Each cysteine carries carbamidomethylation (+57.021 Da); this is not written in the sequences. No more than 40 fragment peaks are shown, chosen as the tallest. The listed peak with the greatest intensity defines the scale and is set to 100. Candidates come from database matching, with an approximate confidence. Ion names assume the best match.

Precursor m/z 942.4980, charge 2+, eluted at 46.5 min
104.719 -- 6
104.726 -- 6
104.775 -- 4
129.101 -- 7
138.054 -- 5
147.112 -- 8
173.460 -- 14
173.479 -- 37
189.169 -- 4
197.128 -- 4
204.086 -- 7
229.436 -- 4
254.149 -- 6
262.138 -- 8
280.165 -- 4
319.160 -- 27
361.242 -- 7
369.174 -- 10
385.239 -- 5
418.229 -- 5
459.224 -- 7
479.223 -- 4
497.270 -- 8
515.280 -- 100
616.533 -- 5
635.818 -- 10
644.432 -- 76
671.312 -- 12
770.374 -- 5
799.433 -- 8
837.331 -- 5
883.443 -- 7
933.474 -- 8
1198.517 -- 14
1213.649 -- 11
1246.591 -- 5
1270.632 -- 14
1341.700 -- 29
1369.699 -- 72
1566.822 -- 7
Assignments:
  147.112 y1+ +K
  262.138 y2+ +D
  319.160 y3+ +G
  418.229 y4+ +V
  515.280 y5+ +P
  799.433 y9+
  459.224 b4+
  671.312 b6+ +PD
  770.374 b7+ +V
  1270.632 b13+
  635.818 b13++
  1369.699 b14+ +V
  129.101 y1-H2O+
  497.270 y5-H2O+
  883.443 y10-NH3+
  1341.700 a14+
  933.474 precursor-H2O++
  197.128 VP internal
  254.149 GVP internal
  369.174 PVGD internal
Top hit: SSQRPDVLTTGAGVPVGDK
Assignment confidence: 0.99
Modified residues: none; Error: +3.5 ppm; Bonds covered: 10 of 18; Source protein: Catalase (H4Q32_018667, A0ABQ8LFU6); Position in protein: 19-37; Taxon: Labeo rohita; Measured neutral mass: 1882.981 Da

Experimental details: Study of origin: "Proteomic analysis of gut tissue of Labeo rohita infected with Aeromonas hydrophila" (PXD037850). The sample analysed here came from Labeo rohita. Sample conditions: material: intestine tissue; treatment: vehicle (PBS injection); time: 48 hours post infection. Digestion of the proteins employed trypsin. Fragmentation by HCD; spectra measured on Orbitrap Fusion.